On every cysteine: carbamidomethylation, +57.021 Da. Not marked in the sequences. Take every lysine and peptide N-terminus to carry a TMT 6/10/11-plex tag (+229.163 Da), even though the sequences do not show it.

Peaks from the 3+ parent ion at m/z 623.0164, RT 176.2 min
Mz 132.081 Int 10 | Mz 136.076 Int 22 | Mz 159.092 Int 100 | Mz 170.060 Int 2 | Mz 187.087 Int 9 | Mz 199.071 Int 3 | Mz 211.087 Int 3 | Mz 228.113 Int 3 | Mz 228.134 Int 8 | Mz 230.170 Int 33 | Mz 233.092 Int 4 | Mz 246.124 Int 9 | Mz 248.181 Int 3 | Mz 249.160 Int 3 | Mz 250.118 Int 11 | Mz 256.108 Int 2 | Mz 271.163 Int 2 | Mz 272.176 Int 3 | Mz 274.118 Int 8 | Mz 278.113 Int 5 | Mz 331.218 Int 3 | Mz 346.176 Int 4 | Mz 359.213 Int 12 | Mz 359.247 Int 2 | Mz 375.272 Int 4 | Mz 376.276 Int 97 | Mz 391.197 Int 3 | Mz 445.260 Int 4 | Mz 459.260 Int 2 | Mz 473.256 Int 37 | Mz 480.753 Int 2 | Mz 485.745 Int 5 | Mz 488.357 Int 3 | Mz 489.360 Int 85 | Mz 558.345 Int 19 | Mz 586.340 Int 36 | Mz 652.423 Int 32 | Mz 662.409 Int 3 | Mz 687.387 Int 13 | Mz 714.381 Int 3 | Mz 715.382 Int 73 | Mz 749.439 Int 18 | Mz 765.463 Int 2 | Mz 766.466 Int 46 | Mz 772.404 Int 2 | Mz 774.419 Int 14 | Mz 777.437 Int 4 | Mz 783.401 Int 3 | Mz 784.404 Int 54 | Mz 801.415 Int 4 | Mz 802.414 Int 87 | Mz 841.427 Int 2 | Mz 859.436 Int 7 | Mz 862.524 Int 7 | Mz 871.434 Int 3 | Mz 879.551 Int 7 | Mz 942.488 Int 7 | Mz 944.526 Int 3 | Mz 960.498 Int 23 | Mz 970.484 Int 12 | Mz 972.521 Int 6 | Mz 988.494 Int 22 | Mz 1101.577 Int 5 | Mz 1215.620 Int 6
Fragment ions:
m/z 376.276: y1
m/z 489.360: y2
m/z 652.423: y3
m/z 766.466: y4
m/z 879.551: y5
m/z 359.213: b1
m/z 473.256: b2
m/z 586.340: b3
m/z 715.382: b4
m/z 802.414: b5
m/z 988.494: b6
m/z 1101.577: b7
m/z 1215.620: b8
m/z 359.247: y1-NH3
m/z 749.439: y4-NH3
m/z 862.524: y5-NH3
m/z 784.404: b5-H2O
m/z 970.484: b6-H2O
m/z 331.218: a1
m/z 445.260: a2
m/z 558.345: a3
m/z 687.387: a4
m/z 774.419: a5
m/z 960.498: a6
m/z 228.134: int(NL)
m/z 246.124: int(SW-CO)
m/z 250.118: int(NY-CO)
m/z 256.108: int(SW-H2O)
m/z 274.118: int(SW)
m/z 278.113: int(NY)
m/z 391.197: int(LNY)
m/z 136.076: imm Y
m/z 159.092: imm W
m/z 230.170: whole tag
First choice: ENLESWLNYLK - 0.99
Modified residues: only the fixed ones
Chemical formula: C81[13C]8H137N17[15N]2O24
Monoisotopic mass: 1866.0293 Da
Error: -1.0 ppm
Explained intensity: 89%
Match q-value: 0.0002
Protein match: Guanine nucleotide-binding protein-like 3 (GNL3, Q9BVP2)
Protein's organism: Homo sapiens
Measured neutral mass: 1866.027 Da
Order not shown by the fragments: none

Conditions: The sample under study is from Homo sapiens. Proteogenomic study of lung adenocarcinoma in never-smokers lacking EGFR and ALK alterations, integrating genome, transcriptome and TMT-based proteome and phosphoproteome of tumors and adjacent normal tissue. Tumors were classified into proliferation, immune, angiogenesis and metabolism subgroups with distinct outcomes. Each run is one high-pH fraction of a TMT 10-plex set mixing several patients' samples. Sample details: material: lung tissue; clinical group: never-smoker lung adenocarcinoma without EGFR or ALK alteration; extract: tryptic peptides, high-pH reversed-phase fraction, global proteome; fraction: 13. Enzyme: trypsin. MS2 spectra: HCD, acquired on Q Exactive.